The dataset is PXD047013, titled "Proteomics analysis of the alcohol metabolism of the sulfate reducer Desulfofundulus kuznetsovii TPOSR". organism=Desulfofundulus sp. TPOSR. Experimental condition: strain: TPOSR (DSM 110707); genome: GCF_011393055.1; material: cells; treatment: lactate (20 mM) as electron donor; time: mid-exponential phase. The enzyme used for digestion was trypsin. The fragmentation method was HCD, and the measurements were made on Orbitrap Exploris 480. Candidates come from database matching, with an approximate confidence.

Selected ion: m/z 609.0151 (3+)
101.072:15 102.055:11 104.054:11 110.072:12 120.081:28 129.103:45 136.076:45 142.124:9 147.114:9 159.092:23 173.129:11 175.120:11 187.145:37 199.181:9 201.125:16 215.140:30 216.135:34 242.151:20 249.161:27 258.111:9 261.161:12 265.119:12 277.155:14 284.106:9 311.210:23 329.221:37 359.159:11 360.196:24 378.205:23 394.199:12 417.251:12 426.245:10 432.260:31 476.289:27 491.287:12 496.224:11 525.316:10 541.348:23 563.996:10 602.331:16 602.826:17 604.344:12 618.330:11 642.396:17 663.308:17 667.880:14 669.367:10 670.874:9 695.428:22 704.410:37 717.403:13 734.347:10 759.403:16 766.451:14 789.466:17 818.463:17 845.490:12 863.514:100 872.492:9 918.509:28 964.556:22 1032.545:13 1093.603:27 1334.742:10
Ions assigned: 147.114: y1; 525.316: y5; 695.428: y7; 766.451: y8; 863.514: y9; 432.260: y9++; 964.556: y10; 1093.603: y11; 1334.742: y13; 667.880: y13++; 215.140: b2; 378.205: b3; 491.287: b4; 129.103: y1-H2O; 602.331: y12-H2O++; 602.826: y12-NH3++; 360.196: b3-H2O; 187.145: a2; 242.151: int AGL; 359.159: int QET; 101.072: immonium Q; 102.055: immonium E; 110.072: immonium H; 136.076: immonium Y
Proposed peptides:
1. ITYILQETPAGLAHAVK 0.99
Modified residues: none
Calculated mass: 1824.0145 Da
Error: +4.9 ppm
Bond coverage: 10 of 16